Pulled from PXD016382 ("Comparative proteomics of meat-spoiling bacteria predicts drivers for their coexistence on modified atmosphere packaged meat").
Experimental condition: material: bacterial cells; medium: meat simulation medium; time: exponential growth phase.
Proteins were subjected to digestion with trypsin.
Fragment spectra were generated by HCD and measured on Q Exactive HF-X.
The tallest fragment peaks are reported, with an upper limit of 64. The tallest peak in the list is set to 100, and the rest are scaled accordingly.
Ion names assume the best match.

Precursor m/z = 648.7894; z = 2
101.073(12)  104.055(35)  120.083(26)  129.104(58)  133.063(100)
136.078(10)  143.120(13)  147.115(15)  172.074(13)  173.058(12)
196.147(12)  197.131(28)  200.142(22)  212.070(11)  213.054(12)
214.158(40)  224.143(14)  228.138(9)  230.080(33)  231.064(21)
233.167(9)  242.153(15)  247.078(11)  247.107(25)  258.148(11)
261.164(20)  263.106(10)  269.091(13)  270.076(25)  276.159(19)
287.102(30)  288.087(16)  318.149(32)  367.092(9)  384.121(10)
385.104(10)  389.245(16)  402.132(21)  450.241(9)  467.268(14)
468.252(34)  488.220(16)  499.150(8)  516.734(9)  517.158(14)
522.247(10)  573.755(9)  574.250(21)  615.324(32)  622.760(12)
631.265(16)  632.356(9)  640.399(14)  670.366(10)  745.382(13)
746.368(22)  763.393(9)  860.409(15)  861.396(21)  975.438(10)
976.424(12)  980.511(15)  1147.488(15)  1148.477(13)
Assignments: 133.063 (y1), 214.158 (a2), 104.055 (imm. M), 468.252 (b4-NH3), 230.080 (y2-NH3), 615.324 (b5-NH3), 287.102 (y3-NH3), 120.083 (imm. F), 247.107 (y2), 746.368 (b6-NH3), 574.250 (b10-NH3++), 402.132 (y4-NH3), 861.396 (b7-NH3), 488.220 (b8-H2O++), 860.409 (b7-H2O), 242.153 (b2), 1147.488 (b10-NH3), 224.143 (b2-H2O), 467.268 (b4-H2O), 517.158 (y5-NH3), 745.382 (b6-H2O), 976.424 (b8-NH3), 101.073 (a1), 975.438 (b8-H2O), 763.393 (b6), 516.734 (b9-H2O++), 573.755 (b10-H2O++)
Putative IDs:
1. QLKDFMDDGNN	90%
Modifications: none
Explained intensity: 52%
Bond coverage: 4 of 10
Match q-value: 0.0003
Protein's organism: Leuconostoc gelidum
Observed mass: 1295.564 Da
Residues whose order the peaks leave open: Q1-L2, K3-M6, D7-G9